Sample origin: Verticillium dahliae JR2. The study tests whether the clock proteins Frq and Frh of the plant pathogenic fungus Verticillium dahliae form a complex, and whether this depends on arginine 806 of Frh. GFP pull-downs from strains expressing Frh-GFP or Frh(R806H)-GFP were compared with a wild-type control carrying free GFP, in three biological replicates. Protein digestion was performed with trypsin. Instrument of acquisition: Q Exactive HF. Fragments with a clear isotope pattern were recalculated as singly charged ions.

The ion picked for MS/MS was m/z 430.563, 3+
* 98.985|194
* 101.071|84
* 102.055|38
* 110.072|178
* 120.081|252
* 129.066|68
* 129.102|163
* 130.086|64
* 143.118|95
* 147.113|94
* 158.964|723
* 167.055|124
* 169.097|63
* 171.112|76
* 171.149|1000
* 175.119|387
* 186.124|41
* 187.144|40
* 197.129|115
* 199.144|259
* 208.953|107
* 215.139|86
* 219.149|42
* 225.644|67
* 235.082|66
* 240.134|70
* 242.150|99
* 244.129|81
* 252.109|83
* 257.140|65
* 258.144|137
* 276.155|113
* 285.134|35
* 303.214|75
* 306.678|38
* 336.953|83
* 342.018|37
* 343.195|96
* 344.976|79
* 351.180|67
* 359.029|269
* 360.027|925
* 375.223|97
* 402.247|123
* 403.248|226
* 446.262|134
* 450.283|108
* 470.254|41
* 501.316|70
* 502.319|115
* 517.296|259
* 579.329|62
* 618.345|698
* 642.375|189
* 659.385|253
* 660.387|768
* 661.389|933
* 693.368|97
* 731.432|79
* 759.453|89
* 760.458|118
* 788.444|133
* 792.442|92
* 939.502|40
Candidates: {"VNHFVNEFKR": 0.90}
PTMs: none; Calculated mass: 1288.6677 Da; Share of listed intensity explained: 13%; Bonds covered: 7 of 9; Measured neutral mass: 1288.667 Da; Termini: one end was not made by the enzyme
Interpreted peaks:
* 98.985|194 none
* 101.071|84 none
* 102.055|38 imm. E
* 110.072|178 imm. H
* 120.081|252 imm. F
* 129.066|68 none
* 129.102|163 none
* 130.086|64 none
* 143.118|95 none
* 147.113|94 none
* 158.964|723 none
* 167.055|124 none
* 169.097|63 none
* 171.112|76 none
* 171.149|1000 none
* 175.119|387 y1
* 186.124|41 a2
* 187.144|40 none
* 197.129|115 none
* 199.144|259 none
* 208.953|107 none
* 215.139|86 none
* 219.149|42 none
* 225.644|67 y3^2
* 235.082|66 none
* 240.134|70 none
* 242.150|99 none
* 244.129|81 none
* 252.109|83 none
* 257.140|65 none
* 258.144|137 none
* 276.155|113 none
* 285.134|35 none
* 303.214|75 y2
* 306.678|38 none
* 336.953|83 none
* 342.018|37 none
* 343.195|96 none
* 344.976|79 none
* 351.180|67 b3
* 359.029|269 none
* 360.027|925 none
* 375.223|97 none
* 402.247|123 none
* 403.248|226 none
* 446.262|134 none
* 450.283|108 y3
* 470.254|41 y7^2
* 501.316|70 none
* 502.319|115 none
* 517.296|259 none
* 579.329|62 y4
* 618.345|698 none
* 642.375|189 none
* 659.385|253 none
* 660.387|768 none
* 661.389|933 none
* 693.368|97 y5
* 731.432|79 none
* 759.453|89 none
* 760.458|118 none
* 788.444|133 none
* 792.442|92 y6
* 939.502|40 y7